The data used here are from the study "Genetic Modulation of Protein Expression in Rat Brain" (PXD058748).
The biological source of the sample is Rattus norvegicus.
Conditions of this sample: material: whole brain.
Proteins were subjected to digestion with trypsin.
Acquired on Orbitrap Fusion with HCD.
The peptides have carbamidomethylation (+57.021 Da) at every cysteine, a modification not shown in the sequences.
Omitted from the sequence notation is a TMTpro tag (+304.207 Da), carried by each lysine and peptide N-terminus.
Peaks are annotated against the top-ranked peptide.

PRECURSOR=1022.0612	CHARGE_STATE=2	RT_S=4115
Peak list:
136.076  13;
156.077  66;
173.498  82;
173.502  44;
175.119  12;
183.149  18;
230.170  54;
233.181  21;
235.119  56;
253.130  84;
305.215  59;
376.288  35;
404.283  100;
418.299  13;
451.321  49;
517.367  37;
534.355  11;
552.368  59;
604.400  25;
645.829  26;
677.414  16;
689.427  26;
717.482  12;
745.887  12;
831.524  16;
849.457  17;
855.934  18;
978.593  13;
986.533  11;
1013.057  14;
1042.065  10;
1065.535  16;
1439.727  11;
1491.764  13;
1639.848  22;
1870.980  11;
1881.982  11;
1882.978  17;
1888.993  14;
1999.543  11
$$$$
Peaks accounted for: 451.321 = y1, 552.368 = y2, 689.427 = y3, 849.457 = y4, 1065.535 = y6, 1439.727 = y9, 1639.848 = y11, 404.283 = b1, 517.367 = b2, 604.400 = b3, 717.482 = b4, 831.524 = b5, 978.593 = b6, 1491.764 = b10, 534.355 = y2-H2O, 376.288 = a1, 1013.057 = precursor-H2O++, 305.215 = intact tag
Best candidate: VLSLNFSECHTK [0.99]
Molecular formula: C78[13C]14H149N19[15N]4O26S
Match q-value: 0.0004
Protein match: G3BP stress granule assembly factor 2 (G3bp2, A0ABK0L449)
Residues: 82-93
Organism: Rattus norvegicus
Residues whose order the peaks leave open: S7-E8